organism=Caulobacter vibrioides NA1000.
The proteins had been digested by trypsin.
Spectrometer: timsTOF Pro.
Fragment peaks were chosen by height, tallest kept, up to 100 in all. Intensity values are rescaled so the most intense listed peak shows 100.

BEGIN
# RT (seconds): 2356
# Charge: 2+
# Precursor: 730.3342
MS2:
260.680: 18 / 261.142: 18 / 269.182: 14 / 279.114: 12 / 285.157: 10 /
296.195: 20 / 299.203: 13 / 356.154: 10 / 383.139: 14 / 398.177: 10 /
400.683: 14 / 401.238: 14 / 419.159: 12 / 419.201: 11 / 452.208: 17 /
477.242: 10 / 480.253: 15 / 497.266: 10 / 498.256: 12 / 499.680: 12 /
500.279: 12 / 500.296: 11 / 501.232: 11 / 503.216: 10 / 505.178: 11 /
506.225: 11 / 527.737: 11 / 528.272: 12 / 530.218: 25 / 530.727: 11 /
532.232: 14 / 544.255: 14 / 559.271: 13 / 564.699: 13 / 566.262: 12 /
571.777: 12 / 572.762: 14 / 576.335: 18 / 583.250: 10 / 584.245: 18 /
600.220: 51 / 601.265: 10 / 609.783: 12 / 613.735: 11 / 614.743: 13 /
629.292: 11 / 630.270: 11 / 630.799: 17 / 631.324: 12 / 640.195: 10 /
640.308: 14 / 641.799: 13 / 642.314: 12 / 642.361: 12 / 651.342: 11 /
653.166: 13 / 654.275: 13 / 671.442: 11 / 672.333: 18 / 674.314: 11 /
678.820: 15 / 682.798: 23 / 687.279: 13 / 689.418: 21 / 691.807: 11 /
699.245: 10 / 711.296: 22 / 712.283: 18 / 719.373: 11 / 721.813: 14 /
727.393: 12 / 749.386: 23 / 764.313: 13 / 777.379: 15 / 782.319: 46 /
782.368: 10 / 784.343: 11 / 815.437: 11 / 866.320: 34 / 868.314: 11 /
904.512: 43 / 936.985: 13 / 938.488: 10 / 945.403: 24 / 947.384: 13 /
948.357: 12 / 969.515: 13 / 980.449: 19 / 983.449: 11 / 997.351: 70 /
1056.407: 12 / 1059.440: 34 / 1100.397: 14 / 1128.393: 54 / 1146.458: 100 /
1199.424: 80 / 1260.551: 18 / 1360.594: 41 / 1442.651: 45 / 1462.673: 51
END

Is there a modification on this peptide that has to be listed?
No, there is none to report.

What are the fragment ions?
296.195 b3-H2O+ | 356.154 y6++ | 401.238 b4+ | 497.266 b5-H2O+ | 498.256 b5-NH3+ | 530.218 y9++ | 566.262 b11++ | 630.270 y11++ | 630.799 b12-H2O++ | 654.275 y5+ | 711.296 y6+ | 721.813 precursor-NH3++ | 749.386 b7+ | 782.319 y7+ | 945.403 y8+ | 983.449 b10-NH3+ | 1059.440 y9+ | 1146.458 y10+ | 1360.594 y12+

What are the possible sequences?
VTLSNYAGGHMFY
How sure: 0.99

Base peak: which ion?
The ion y10+ accounts for m/z 1146.458: the last 10 residues (SNYAGGHMFY), charge 1+.

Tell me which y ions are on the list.
y5, y6, y7, y8, y9, y10, y11 and y12.

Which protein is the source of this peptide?
Carboxypeptidase S1 (CCNA_03531, A0A0H3CDB9), residues 472 to 484.

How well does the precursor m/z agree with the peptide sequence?
By calculation the m/z is 730.3374, which means an error of -4.3 ppm.